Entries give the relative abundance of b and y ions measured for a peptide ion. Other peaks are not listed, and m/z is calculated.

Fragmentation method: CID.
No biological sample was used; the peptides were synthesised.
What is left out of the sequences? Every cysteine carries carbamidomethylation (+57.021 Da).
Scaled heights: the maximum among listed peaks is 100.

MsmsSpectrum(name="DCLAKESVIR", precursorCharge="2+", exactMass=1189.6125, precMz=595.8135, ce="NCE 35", ions=[(175.119,3,"y1"),(276.065,20,"b2"),(288.203,3,"y2"),(366.224,2,"y6(2+)"),(387.271,3,"y3"),(389.149,22,"b3"),(401.743,2,"y7(2+)"),(458.285,14,"y8(2+)"),(460.186,13,"b4"),(474.303,27,"y4"),(538.300,100,"y9(2+)"),(603.346,34,"y5"),(717.324,10,"b6"),(731.441,48,"y6"),(802.478,53,"y7"),(804.356,2,"b7"),(903.424,3,"b8"),(915.562,18,"y8"),(1016.508,4,"b9")])

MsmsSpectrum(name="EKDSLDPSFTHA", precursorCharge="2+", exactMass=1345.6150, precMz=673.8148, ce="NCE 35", ions=[(227.114,4,"y2"),(258.145,2,"b2"),(328.162,4,"y3"),(373.172,4,"b3"),(436.703,2,"b8(2+)"),(444.217,1,"y8(2+)"),(475.230,2,"y4"),(510.238,2,"b9(2+)"),(545.246,2,"y10(2+)"),(562.262,2,"y5"),(573.288,6,"b5"),(609.293,8,"y11(2+)"),(629.291,26,"b11(2+)"),(659.315,100,"y6"),(688.315,29,"b6"),(774.342,24,"y7"),(872.400,1,"b8"),(887.426,5,"y8"),(974.458,10,"y9"),(1019.468,2,"b9"),(1089.485,16,"y10"),(1120.516,2,"b10")])

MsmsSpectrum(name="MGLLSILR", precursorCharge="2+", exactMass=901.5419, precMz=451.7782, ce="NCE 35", ions=[(175.119,5,"y1"),(189.069,21,"b2"),(288.203,11,"y2"),(302.153,58,"b3"),(357.747,6,"y6(2+)"),(386.258,2,"y7(2+)"),(401.287,22,"y3"),(415.237,34,"b4"),(488.319,100,"y4"),(502.269,7,"b5"),(601.403,73,"y5"),(615.353,3,"b6"),(714.487,18,"y6"),(728.438,4,"b7"),(771.509,36,"y7")])

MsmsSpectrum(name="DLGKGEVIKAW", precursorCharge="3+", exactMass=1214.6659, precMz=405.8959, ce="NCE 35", ions=[(229.118,9,"b2"),(259.160,2,"y4(2+)"),(308.694,2,"y5(2+)"),(494.285,100,"y9(2+)"),(517.313,6,"y4"),(600.299,1,"b6")])

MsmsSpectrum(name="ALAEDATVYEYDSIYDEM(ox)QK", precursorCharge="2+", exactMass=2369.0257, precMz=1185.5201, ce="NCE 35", ions=[(422.207,5,"y3"),(500.235,4,"b5"),(551.249,10,"y4"),(571.272,4,"b6"),(654.277,8,"y10(2+)"),(666.276,19,"y5"),(672.320,5,"b7"),(771.388,15,"b8"),(829.340,51,"y6"),(934.452,8,"b9"),(935.906,8,"y15(2+)"),(942.424,9,"y7"),(1029.456,27,"y8"),(1057.941,3,"y17(2+)"),(1063.494,11,"b10"),(1093.459,4,"y18(2+)"),(1144.483,29,"y9"),(1226.558,6,"b11"),(1307.546,34,"y10"),(1341.584,12,"b12"),(1428.617,4,"b13"),(1436.589,31,"y11"),(1541.701,7,"b14"),(1599.652,100,"y12"),(1698.720,11,"y13"),(1704.764,5,"b15"),(1799.768,8,"y14"),(1819.791,4,"b16"),(1870.805,4,"y15"),(1948.833,3,"b17"),(1985.832,2,"y16")])

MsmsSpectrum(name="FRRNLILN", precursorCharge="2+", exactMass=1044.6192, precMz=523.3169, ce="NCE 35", ions=[(344.206,14,"b5(2+)"),(400.748,43,"b6(2+)"),(449.783,14,"y7(2+)"),(457.290,100,"b7(2+)")])

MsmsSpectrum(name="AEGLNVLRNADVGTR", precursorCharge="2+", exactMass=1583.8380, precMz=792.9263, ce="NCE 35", ions=[(333.188,1,"y3"),(432.257,75,"y4"),(501.278,2,"y9(2+)"),(547.283,2,"y5"),(618.321,1,"y6"),(692.886,54,"y13(2+)"),(732.363,5,"y7"),(853.489,3,"b8"),(967.532,2,"b9"),(1038.569,2,"b10"),(1153.596,100,"b11"),(1252.664,4,"b12"),(1410.734,2,"b14")])

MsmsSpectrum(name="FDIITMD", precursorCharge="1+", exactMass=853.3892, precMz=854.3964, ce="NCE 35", ions=[(263.103,2,"b2"),(366.133,3,"y3"),(376.187,18,"b3"),(479.217,9,"y4"),(489.271,25,"b4"),(590.318,58,"b5"),(592.301,6,"y5"),(707.328,4,"y6"),(721.359,100,"b6")])

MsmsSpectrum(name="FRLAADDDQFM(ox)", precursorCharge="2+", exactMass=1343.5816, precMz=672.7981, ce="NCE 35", ions=[(304.177,16,"b2"),(313.122,47,"y2"),(395.198,5,"b7(2+)"),(417.261,11,"b3"),(441.180,11,"y3"),(452.712,8,"b8(2+)"),(488.298,34,"b4"),(516.741,8,"b9(2+)"),(556.207,24,"y4"),(559.335,50,"b5"),(590.275,39,"b10(2+)"),(599.264,21,"y10(2+)"),(786.261,32,"y6"),(789.389,32,"b7"),(857.298,29,"y7"),(904.416,34,"b8"),(928.335,11,"y8"),(1032.474,100,"b9"),(1041.419,18,"y9"),(1179.543,97,"b10"),(1197.521,13,"y10")])

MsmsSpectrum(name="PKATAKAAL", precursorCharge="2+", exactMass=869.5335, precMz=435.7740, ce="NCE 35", ions=[(132.102,3,"y1"),(203.139,4,"y2"),(226.155,44,"b2"),(274.176,2,"y3"),(297.192,12,"b3"),(299.190,2,"b6(2+)"),(334.708,6,"b7(2+)"),(370.227,49,"b8(2+)"),(387.248,31,"y8(2+)"),(398.240,4,"b4"),(402.271,5,"y4"),(469.277,4,"b5"),(473.308,6,"y5"),(574.356,24,"y6"),(597.372,9,"b6"),(645.393,100,"y7"),(668.409,6,"b7"),(739.446,5,"b8"),(773.488,4,"y8")])

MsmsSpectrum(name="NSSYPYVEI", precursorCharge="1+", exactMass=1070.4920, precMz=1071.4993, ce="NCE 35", ions=[(360.213,9,"y3"),(523.276,2,"y4"),(620.329,100,"y5"),(712.294,3,"b6"),(783.392,18,"y6"),(811.362,29,"b7"),(870.424,5,"y7"),(940.405,20,"b8"),(957.456,2,"y8")])

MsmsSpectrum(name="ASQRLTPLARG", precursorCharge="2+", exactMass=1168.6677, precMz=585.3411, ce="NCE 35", ions=[(232.140,2,"y2"),(257.161,2,"y5(2+)"),(287.135,3,"b3"),(303.178,8,"y3"),(329.188,2,"b6(2+)"),(364.227,3,"y7(2+)"),(377.714,5,"b7(2+)"),(416.262,3,"y4"),(434.256,13,"b8(2+)"),(442.277,6,"y8(2+)"),(443.236,22,"b4"),(469.775,10,"b9(2+)"),(506.307,9,"y9(2+)"),(513.314,72,"y5"),(547.825,100,"b10(2+)"),(549.823,18,"y10(2+)"),(556.320,43,"b5"),(614.362,48,"y6"),(657.368,43,"b6"),(727.446,55,"y7"),(754.421,4,"b7"),(867.505,31,"b8"),(938.542,20,"b9")])